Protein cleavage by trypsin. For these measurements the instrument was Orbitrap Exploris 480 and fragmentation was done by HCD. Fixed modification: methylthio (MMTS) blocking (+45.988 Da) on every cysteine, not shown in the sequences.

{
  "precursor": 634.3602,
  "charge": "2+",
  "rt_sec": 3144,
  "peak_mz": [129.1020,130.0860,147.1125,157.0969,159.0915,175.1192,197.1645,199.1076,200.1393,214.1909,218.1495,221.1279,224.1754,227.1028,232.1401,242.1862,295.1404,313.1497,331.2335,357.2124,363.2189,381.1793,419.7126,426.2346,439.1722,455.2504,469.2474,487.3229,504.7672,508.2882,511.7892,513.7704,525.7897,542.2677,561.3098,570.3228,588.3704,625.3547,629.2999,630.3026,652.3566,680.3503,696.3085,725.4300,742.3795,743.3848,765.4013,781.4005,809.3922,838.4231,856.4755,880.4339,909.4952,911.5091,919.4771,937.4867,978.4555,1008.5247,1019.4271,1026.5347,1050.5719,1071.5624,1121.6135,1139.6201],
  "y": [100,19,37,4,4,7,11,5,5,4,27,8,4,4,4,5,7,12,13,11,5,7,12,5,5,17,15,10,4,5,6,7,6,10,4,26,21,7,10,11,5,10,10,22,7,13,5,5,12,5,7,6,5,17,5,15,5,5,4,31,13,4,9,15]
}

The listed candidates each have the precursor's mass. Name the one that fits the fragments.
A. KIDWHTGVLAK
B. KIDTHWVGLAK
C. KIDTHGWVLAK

Option: A; peptide: KIDWHTGVLAK.

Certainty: 99%
Marked peaks:
* 147.1125 = y1
* 218.1495 = y2
* 331.2335 = y3
* 487.3229 = y5
* 588.3704 = y6
* 725.4300 = y7
* 363.2189 = y7++
* 911.5091 = y8
* 1026.5347 = y9
* 513.7704 = y9++
* 1139.6201 = y10
* 242.1862 = b2
* 357.2124 = b3
* 680.3503 = b5
* 781.4005 = b6
* 838.4231 = b7
* 419.7126 = b7++
* 937.4867 = b8
* 469.2474 = b8++
* 1050.5719 = b9
* 525.7897 = b9++
* 1121.6135 = b10
* 561.3098 = b10++
* 129.1020 = y1-H2O
* 130.0860 = y1-NH3
* 200.1393 = y2-H2O
* 1008.5247 = y9-H2O
* 504.7672 = y9-H2O++
* 224.1754 = b2-H2O
* 919.4771 = b8-H2O
* 214.1909 = a2
* 652.3566 = a5
* 909.4952 = a8
* 625.3547 = prec-H2O++
* 157.0969 = GV internal
* 439.1722 = DWH internal
* 159.0915 = imm W